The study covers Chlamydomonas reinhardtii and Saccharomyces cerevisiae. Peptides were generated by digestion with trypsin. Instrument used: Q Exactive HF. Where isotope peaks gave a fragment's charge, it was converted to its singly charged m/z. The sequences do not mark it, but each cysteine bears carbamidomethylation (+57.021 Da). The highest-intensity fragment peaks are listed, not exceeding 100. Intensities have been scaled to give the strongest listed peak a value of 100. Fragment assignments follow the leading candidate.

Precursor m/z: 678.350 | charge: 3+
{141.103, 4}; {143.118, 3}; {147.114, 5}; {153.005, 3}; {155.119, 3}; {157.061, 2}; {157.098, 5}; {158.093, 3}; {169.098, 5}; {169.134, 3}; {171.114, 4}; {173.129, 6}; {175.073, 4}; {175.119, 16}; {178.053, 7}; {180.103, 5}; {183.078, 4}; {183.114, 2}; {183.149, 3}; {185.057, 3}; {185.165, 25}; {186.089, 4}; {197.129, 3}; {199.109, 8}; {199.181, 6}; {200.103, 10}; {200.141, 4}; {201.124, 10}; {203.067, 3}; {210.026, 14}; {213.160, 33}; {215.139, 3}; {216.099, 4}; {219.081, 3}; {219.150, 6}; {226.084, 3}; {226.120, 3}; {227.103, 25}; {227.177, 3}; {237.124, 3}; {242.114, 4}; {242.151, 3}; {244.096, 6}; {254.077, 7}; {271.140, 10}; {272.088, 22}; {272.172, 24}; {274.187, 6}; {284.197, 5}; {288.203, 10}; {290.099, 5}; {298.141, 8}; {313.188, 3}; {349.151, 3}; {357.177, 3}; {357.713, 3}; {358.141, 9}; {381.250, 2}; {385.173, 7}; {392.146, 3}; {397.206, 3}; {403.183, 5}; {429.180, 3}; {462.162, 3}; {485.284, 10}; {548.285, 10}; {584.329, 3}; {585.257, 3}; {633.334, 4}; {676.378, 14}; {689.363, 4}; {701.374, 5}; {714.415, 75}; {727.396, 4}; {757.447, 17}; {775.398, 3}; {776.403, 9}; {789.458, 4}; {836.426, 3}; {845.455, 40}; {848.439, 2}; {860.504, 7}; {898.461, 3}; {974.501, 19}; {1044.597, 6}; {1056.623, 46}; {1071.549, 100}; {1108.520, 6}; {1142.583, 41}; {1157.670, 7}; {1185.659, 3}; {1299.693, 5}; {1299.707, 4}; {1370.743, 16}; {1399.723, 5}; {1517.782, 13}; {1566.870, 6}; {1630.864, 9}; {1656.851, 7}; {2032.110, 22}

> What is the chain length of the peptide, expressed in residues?
18 residues in total.

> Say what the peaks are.
y(1)+ +R at 175.119 | y(2)+ +P at 272.172 | y(4)+ +FE at 548.285 | y(5)+ +K at 676.378 | y(6)+ +I at 789.458 | y(7)+ +A at 860.504 | y(9)+ +PV at 1056.623 | y(10)+ +E at 1185.659 | y(11)+ +N at 1299.707 | y(12)+ +A at 1370.743 | y(13)+ +M(ox) at 1517.782 | y(14)+ +I at 1630.864 | b(2)+ +DS at 203.067 | b(3)+ +S at 290.099 | b(4)+ +I at 403.183 | y(1)-NH3+ at 158.093 | y(10)-H2O++ at 584.329 | y(14)-CH4SO+ at 1566.870 | b(2)-H2O+ at 185.057 | b(3)-H2O+ at 272.088 | b(4)-H2O+ at 385.173 | a(2)+ at 175.073 | int(VAI) at 284.197 | int(PVAI) at 381.250 | int(EPVA) at 397.206

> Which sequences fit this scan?
DSSIIM(ox)ANEPVAIKFEPR
Conf.: 0.99

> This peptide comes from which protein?
Casein kinase I homolog 3 (YCK3, P39962, Saccharomyces cerevisiae), residues 47 to 64.

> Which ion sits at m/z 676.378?
For m/z 676.378, the assignment is y(5)+: the last 5 residues (KFEPR), charge 1+.